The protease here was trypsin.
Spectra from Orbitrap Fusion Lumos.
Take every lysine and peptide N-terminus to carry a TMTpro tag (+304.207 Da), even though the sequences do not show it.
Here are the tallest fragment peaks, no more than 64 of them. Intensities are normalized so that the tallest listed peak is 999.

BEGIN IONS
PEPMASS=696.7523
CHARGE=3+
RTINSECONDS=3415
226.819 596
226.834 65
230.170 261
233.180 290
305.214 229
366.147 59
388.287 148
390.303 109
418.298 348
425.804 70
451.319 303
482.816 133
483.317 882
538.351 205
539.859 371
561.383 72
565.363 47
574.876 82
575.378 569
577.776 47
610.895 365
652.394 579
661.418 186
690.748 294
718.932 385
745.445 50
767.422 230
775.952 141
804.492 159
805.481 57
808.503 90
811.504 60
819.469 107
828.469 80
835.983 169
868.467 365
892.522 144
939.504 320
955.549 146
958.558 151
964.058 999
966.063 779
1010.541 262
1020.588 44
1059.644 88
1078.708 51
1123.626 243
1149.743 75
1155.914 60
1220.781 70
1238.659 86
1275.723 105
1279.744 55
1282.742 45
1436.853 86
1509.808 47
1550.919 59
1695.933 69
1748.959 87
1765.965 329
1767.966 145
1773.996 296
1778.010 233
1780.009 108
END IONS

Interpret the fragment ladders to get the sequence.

The neutral mass of the precursor (m/z 696.7523, 3+) is 2087.235 Da.

y ions: C-terminus first, starting mass water plus a proton (19.018):
y1 451.319: +432.301 = K(+304.21)
y2 538.351: +87.032 = S
y3 652.394: +114.043 = N
y4 767.422: +115.028 = D
y5 868.467: +101.045 = T
y6 939.504: +71.037 = A
y7 1010.541: +71.037 = A
y8 1123.626: +113.085 = L/I
y9 1238.659: +115.033 = D
From: last y ion; to: whole peptide (MH+); difference: 849.58 = a gap, perhaps K(+304.21) + L/I, after taking off the terminal +304.21

b series (read from the N-terminus; start 1.007, a proton):
b1 418.298: +417.291 = L/I with the terminal +304.21
b(n) 1078.708: +660.410 = a gap of unknown composition
b(n) 1149.743: +71.035 = A
b(n) 1220.781: +71.038 = A
b(n) 1436.853: +216.072 = a gap, perhaps D + T, or E + S
Step from the final b ion to the whole peptide (MH+ - H2O): 633.38 = a gap of unknown composition

The complement of y 1238.659 lies 432.29 from b 418.298: K(+304.21)

The assignment is IKDLAATDNSK, and calculation gives its mass as 2087.241 Da. The ladders do not distinguish L from I.

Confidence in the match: secure
Ion assignments:
b3 2+ 483.317
y3 652.394
b5 2+ 575.378
b8 2+ 718.932
b4 2+ 539.859
b6 2+ 610.895
y5 868.467
b1 418.298
y6 939.504
y1 451.319
prec-H2O 3+ 690.748
y7 1010.541
y8 1123.626
y4 767.422
whole tag 305.214
y2 538.351
b7 2+ 661.418
y10 2+ 835.983
b9 2+ 775.952
a1 390.303
b10 2+ 819.469
y9 1238.659
b8 1436.853
b5 1149.743
b6 1220.781
b2 2+ 425.804
b4 1078.708